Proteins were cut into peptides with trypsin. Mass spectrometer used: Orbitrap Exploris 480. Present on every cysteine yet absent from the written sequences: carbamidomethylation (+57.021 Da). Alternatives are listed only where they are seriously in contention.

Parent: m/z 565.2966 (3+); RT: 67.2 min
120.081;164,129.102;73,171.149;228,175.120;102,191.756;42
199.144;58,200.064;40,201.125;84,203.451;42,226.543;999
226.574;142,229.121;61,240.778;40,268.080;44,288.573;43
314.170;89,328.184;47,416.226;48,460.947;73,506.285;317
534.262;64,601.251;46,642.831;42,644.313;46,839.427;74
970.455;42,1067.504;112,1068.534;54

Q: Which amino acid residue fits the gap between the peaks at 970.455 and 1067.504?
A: That is a gap of 97.049, so it matches proline (P) (residue mass 97.053).

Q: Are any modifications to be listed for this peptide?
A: Nope.

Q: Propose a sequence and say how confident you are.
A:
- VVDLVTPMFADPHPR	0.99

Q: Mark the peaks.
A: y4 506.285 | a2 171.149 | imm(F) 120.081 | y9 1067.504 | y1 175.120 | b3 314.170 | y7 839.427 | y9 2+ 534.262 | b2 199.144 | y8 970.455